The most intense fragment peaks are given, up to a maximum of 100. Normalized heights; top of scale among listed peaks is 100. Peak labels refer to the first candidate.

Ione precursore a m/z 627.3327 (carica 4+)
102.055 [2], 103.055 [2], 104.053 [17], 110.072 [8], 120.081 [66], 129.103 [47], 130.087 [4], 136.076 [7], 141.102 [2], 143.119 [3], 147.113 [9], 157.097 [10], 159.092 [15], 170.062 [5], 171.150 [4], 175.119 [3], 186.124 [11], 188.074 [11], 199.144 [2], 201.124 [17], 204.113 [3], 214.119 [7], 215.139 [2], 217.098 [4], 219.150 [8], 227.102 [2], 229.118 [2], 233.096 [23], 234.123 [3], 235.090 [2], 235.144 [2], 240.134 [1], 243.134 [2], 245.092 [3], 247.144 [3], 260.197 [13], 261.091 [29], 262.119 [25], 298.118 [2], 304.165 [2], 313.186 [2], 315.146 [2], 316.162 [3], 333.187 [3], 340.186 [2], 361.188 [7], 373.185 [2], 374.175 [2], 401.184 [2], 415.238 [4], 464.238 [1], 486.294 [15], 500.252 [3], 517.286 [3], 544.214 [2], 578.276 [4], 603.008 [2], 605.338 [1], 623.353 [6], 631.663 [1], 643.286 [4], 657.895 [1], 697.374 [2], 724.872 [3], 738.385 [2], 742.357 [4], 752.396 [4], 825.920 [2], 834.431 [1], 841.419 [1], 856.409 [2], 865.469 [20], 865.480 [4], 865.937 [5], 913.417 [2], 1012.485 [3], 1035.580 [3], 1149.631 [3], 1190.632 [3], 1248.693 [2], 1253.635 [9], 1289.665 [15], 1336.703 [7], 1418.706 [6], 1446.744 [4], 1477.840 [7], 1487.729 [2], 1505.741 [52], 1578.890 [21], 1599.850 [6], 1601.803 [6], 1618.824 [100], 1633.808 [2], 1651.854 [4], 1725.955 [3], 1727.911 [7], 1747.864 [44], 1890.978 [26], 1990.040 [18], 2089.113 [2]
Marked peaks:
102.055: imm(E)
110.072: imm(H)
120.081: imm(F)
129.103: a2
130.087: y1-NH3
136.076: imm(Y)
147.113: y1
157.097: b2
260.197: y2
304.165: b3
313.186: int NVV
340.186: int PEI
361.188: int VFN
401.184: b4-NH3
486.294: y4
500.252: b5-NH3
605.338: y5-H2O
623.353: y5
752.396: y6
865.480: y7
1035.580: y9
1149.631: y10
1248.693: y11
1599.850: y14
1727.911: y16
1890.978: y17
1990.040: y18
2089.113: y19
Best hit: GVFNVVYGAHDVVNGILEHPEIK (prob. 0.99)
Monoisotopic mass: 2505.3016 Da
Mass error: +0.0 ppm
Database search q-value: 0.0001
Source protein: Malonate-semialdehyde dehydrogenase (iolA, P42412)
Position in protein: 200-222
Organism: Bacillus subtilis
Observed mass: 2505.302 Da
Order taken from the database: G1-V2, G8-A9, H10-V12, G15-I16, P20-E21

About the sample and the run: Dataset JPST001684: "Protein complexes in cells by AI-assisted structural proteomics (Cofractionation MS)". The biological source of the sample is Bacillus subtilis subsp. subtilis str. 168. Experimental condition: strain: 168. Protease: trypsin. The instrument in this experiment was Q Exactive.